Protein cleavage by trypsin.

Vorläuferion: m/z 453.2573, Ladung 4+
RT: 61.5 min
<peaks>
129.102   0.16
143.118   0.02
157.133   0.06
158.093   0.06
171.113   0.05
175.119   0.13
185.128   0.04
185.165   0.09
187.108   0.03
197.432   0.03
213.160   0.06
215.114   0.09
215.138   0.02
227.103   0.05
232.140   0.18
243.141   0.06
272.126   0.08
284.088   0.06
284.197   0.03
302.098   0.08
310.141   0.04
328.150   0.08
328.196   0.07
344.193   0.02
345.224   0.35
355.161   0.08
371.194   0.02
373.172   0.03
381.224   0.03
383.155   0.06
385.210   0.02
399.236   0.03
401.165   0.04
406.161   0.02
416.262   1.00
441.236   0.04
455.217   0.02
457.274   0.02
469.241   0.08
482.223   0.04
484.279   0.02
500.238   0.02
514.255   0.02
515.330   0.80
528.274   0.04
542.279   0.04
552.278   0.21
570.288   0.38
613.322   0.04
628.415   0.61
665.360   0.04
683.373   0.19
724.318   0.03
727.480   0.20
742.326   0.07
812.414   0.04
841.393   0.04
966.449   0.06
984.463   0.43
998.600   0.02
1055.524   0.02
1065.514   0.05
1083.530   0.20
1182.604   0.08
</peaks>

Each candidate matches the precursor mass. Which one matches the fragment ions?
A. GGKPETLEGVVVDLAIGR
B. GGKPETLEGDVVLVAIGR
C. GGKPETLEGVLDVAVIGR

Candidate B, GGKPETLEGDVVLVAIGR. Matched b and y fragment ions: 10 for A, 15 for B and 10 for C.

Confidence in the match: 0.99
Annotation: 175.119 -> y1; 232.140 -> y2; 345.224 -> y3; 416.262 -> y4; 515.330 -> y5; 628.415 -> y6; 727.480 -> y7; 998.600 -> y10; 469.241 -> b5; 570.288 -> b6; 683.373 -> b7; 812.414 -> b8; 984.463 -> b10; 1083.530 -> b11; 1182.604 -> b12; 158.093 -> y1-NH3; 215.114 -> y2-NH3; 328.196 -> y3-NH3; 399.236 -> y4-NH3; 552.278 -> b6-H2O; 665.360 -> b7-H2O; 966.449 -> b10-H2O; 1065.514 -> b11-H2O; 143.118 -> int VA-CO; 157.133 -> int AI-CO; 171.113 -> int VA; 185.128 -> int AI; 185.165 -> int VL-CO; 213.160 -> int VL; 215.138 -> int TL; 227.103 -> int PE; 272.126 -> int GDV; 284.088 -> int EGD-H2O; 284.197 -> int LVA; 302.098 -> int EGD; 310.141 -> int PET-H2O; 328.150 -> int PET; 371.194 -> int GDVV; 401.165 -> int EGDV; 441.236 -> int PETL